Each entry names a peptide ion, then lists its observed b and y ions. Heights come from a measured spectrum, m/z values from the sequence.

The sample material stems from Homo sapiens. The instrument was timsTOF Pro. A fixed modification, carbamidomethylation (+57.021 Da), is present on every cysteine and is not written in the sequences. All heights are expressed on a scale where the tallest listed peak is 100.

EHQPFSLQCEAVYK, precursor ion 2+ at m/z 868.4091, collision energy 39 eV
[267.1088, 69] <b2>|[310.1761, 61] <y2>|[395.1674, 60] <b3>|
[409.2445, 59] <y3>|[480.2816, 59] <y4>|[769.3549, 100] <y6>|
[967.4632, 53] <b8>|[1010.4976, 7] <y8>|[1127.4939, 17] <b9>|
[1341.6508, 83] <y11>

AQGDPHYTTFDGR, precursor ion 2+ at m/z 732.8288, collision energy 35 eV
[347.1674, 80] <y3>|[372.1514, 100] <b4>|[494.2358, 73] <y4>|
[595.2834, 72] <y5>|[606.2631, 43] <b6>|[696.3311, 61] <y6>|
[769.3264, 52] <b7>|[859.3945, 85] <y7>|[870.3741, 39] <b8>|
[996.4534, 61] <y8>|[1093.5061, 83] <y9>

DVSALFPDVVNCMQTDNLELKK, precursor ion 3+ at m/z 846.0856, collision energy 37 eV
[215.1026, 67] <b2>|[302.1347, 32] <b3>|[373.1718, 95] <b4>|
[388.2918, 41] <y3>|[486.2558, 53] <b5>|[517.3344, 90] <y4>|
[633.3243, 37] <b6>|[744.4614, 46] <y6>|[859.4883, 42] <y7>|
[944.4724, 54] <b9>|[952.4662, 89] <y16(2+)>|[1026.0005, 100] <y17(2+)>|
[1082.5425, 46] <y18(2+)>|[1088.5946, 37] <y9>|[1118.0610, 81] <y19(2+)>|
[1161.5770, 68] <y20(2+)>|[1219.6351, 7] <y10>|[1379.6658, 44] <y11>

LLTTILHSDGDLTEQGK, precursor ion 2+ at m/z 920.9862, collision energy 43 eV
[332.1928, 62] <y3>|[461.2354, 98] <y4>|[542.3548, 100] <b5>|
[562.2831, 55] <y5>|[675.3672, 89] <y6>|[792.4978, 54] <b7>|
[847.4156, 92] <y8>|[879.5298, 61] <b8>|[962.4425, 81] <y9>|
[994.5568, 48] <b9>|[1049.4746, 52] <y10>|[1186.5334, 40] <y11>|
[1279.6892, 35] <b12>|[1299.6176, 45] <y12>|[1380.7369, 40] <b13>|
[1513.7493, 66] <y14>

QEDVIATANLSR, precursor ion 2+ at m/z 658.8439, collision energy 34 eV
[258.1085, 7] <b2>|[262.1510, 7] <y2>|[373.1354, 9] <b3>|
[375.2350, 5] <y3>|[472.2038, 5] <b4>|[489.2780, 7] <y4>|
[560.3151, 19] <y5>|[585.2878, 6] <b5>|[656.3250, 4] <b6>|
[661.3628, 32] <y6>|[732.3999, 100] <y7>|[757.3727, 6] <b7>|
[828.4098, 2] <b8>|[845.4839, 54] <y8>|[942.4527, 2] <b9>|
[944.5524, 10] <y9>|[1055.5367, 4] <b10>|[1059.5793, 15] <y10>|
[1188.6219, 9] <y11>

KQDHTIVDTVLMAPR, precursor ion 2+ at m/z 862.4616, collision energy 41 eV
[372.1878, 66] <b3>|[509.2467, 85] <b4>|[610.2944, 57] <b5>|
[686.4018, 54] <y6>|[723.3784, 100] <b6>|[787.4495, 65] <y7>|
[902.4764, 92] <y8>|[1001.5448, 38] <y9>|[1137.5898, 49] <b10>|
[1215.6765, 60] <y11>|[1352.7355, 26] <y12>

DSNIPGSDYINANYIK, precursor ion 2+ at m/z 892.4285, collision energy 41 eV
[317.1092, 100] <b3>|[430.1932, 36] <b4>|[527.2460, 24] <b5>|
[537.3031, 30] <y4>|[608.3402, 37] <y5>|[722.3832, 20] <y6>|
[835.4672, 19] <y7>|[949.3898, 26] <b9>|[1113.5575, 16] <y9>|
[1200.5895, 24] <y10>|[1257.6110, 12] <y11>|[1354.6637, 61] <y12>|
[1467.7478, 19] <y13>

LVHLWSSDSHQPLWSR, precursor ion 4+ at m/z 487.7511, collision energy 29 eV
[262.1510, 39] <y2>|[350.2187, 55] <b3>|[448.2303, 58] <y3>|
[463.3027, 49] <b4>|[505.7620, 62] <y8(2+)>|[561.3143, 23] <y4>|
[563.2755, 48] <y9(2+)>|[606.7914, 51] <y10(2+)>|[650.3074, 45] <y11(2+)>|
[658.3671, 100] <y5>|[743.3471, 63] <y12(2+)>|[786.4257, 41] <y6>|
[823.4461, 25] <b7>|[923.4846, 32] <y7>|[1010.5167, 12] <y8>|
[1025.5051, 41] <b9>|[1299.6077, 34] <y11>

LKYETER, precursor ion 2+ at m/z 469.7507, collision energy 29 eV
[405.2092, 14] <y3>|[405.2496, 8] <b3>|[534.2518, 18] <y4>|
[697.3151, 100] <y5>|[764.3825, 5] <b6>|[825.4101, 12] <y6>

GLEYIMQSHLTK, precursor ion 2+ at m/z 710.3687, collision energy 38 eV
[713.3940, 51] <y6>|[844.4346, 100] <y7>|[957.5186, 60] <y8>|
[1120.5819, 53] <y9>|[1249.6245, 76] <y10>

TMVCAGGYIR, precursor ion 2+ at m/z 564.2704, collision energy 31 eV
[233.0954, 62] <b2>|[332.1638, 56] <b3>|[508.2878, 40] <y4>|
[565.3093, 51] <y5>|[636.3464, 37] <y6>|[796.3770, 100] <y7>|
[895.4454, 82] <y8>|[1026.4860, 37] <y9>